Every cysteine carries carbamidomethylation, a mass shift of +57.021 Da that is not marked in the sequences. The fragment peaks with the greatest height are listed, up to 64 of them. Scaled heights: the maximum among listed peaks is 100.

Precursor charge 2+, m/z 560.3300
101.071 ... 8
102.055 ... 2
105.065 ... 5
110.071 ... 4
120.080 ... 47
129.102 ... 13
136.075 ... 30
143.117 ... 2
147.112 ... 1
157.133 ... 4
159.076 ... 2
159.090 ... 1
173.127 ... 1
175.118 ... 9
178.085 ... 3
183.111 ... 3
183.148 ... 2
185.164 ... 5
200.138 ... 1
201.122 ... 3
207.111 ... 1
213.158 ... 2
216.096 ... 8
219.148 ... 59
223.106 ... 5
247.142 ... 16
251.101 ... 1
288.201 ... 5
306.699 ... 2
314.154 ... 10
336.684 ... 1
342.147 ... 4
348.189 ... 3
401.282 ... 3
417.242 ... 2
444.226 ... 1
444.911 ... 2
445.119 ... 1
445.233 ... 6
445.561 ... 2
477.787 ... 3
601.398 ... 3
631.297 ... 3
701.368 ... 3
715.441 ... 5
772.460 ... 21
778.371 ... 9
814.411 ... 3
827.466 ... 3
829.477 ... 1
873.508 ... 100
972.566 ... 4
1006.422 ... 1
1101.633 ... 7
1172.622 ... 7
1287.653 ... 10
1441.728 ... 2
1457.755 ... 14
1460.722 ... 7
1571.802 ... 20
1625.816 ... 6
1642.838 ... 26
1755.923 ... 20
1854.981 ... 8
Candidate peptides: {"FVTGNK[+72.0211]ILR": 0.75}
Measured neutral mass: 1118.645 Da
Assigned peaks: 120.080 (immonium F), 159.076 (internal TG), 173.127 (internal VT-CO), 175.118 (y1), 183.111 (internal VT-H2O), 201.122 (internal VT), 219.148 (a2), 247.142 (b2), 288.201 (y2), 348.189 (b3), 401.282 (y3), 477.787 (y8-H2O(2+)), 601.398 (y4), 715.441 (y5), 772.460 (y6), 873.508 (y7)

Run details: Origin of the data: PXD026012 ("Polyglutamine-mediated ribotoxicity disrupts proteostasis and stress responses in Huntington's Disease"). The study's record names Homo sapiens and Mus musculus. Conditions of this sample: method: HCD, Orbitrap MS/MS peak list (MaxQuant). The sample was digested using trypsin. Multiply charged fragments may be listed at their singly charged m/z, since the data were charge-deconvoluted.